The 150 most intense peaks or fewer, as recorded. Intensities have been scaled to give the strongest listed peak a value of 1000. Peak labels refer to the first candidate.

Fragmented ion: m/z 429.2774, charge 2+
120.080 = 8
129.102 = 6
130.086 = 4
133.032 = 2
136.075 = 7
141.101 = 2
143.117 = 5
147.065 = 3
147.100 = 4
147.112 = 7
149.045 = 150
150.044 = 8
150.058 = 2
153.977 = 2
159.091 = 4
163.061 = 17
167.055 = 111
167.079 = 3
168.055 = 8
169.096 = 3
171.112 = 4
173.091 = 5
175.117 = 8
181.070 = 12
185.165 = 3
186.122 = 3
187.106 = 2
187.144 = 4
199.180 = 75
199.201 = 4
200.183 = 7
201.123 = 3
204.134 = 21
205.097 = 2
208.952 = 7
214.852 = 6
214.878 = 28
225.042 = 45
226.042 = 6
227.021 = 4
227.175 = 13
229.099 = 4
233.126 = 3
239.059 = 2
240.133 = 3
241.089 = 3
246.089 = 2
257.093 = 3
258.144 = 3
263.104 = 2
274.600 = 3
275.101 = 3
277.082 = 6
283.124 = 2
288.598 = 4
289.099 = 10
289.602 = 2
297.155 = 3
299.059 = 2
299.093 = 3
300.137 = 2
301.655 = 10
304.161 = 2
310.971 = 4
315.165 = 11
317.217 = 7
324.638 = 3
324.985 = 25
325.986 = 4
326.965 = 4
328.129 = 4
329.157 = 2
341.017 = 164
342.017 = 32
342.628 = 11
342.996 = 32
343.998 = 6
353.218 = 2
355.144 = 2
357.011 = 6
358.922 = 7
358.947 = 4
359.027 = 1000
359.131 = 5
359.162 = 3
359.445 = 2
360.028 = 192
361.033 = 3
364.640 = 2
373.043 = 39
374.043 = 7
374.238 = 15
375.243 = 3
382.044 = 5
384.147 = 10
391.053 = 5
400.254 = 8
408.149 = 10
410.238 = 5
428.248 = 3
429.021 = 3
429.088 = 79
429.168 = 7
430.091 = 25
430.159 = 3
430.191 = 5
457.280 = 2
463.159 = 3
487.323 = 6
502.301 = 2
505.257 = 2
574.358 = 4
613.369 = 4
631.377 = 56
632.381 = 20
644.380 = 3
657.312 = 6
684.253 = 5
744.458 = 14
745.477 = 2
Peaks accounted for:
- y1, 147.112
- y2, 204.134
- y3, 317.217
- y4, 374.238
- y5, 487.323
- y6, 574.358
- y7, 631.377
- y8, 744.458
- b2, 227.175
- y1-18, 129.102
- y1-17, 130.086
- y2-18, 186.122
- y2-17, 187.106
- y7-18, 613.369
- b4-18, 353.218
- a2, 199.180
- a2 13C, 200.183
- y4 13C, 375.243
- y7 13C, 632.381
Proposed peptide: LLGSIGLGK
Estimated confidence: strong, 85%
PTMs: none; Error: +2.4 ppm; Matched intensity: 10%; Bonds covered: 8 of 8; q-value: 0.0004; Protein: Sarcalumenin (Srl, Q7TQ48); Position in protein: 441-449; Taxon: Mus musculus

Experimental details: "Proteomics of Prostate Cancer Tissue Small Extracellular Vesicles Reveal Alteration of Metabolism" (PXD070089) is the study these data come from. Sample organism: Mus musculus. The sample: material: prostate tissue small extracellular vesicles; extract: ultracentrifugation with iodixanol density cushion. Proteins were proteolysed with trypsin. Fragmentation: HCD; instrument: Q Exactive HF.